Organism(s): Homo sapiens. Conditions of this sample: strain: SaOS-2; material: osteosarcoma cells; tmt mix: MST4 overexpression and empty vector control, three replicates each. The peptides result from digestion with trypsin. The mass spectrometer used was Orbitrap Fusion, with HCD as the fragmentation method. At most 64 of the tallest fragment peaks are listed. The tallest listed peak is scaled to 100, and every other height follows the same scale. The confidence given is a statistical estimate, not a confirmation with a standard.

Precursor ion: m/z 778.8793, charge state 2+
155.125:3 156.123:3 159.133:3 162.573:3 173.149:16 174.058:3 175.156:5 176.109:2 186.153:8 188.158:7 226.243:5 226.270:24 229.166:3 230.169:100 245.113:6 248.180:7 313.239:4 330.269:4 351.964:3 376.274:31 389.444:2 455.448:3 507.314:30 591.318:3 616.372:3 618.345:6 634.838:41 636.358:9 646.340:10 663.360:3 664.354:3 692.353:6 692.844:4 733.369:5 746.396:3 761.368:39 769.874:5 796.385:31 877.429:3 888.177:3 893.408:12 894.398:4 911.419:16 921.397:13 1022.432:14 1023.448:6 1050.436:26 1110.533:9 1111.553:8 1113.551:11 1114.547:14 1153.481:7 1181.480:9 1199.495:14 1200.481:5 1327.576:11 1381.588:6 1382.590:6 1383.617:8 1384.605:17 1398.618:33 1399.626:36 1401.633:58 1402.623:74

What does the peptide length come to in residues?
8 amino acid residues.

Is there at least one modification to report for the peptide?
Yes, it bears acetylation on the N-terminus, a TMT 6/10/11-plex tag on K3, carbamidomethylation on C5 and a TMT 6/10/11-plex tag on K8.

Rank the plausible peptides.
(+42.01)-MDK(+229.16)DC(+57.02)EMK(+229.16) (confidence 0.99)

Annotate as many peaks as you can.
b1 at 174.058; cleaved tag at 230.169; y1 at 376.274; y2 at 507.314; a3 at 618.345; y6++ at 634.838; y3 at 636.358; b3 at 646.340; y7++ at 692.353; a4 at 733.369; b4 at 761.368; p-H2O++ at 769.874; y4 at 796.385; y5-H2O at 893.408; y5 at 911.419; b5 at 921.397; b6 at 1050.436; a7 at 1153.481; b7 at 1181.480

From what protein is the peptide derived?
Methylated-DNA--protein-cysteine methyltransferase (MGMT, P16455), residues 1 to 8.

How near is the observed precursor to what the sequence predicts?
The m/z should be 778.8798 in theory, so the error is -0.6 ppm.

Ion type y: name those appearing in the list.
y1, y2, y3, y4, y5, y6 and y7.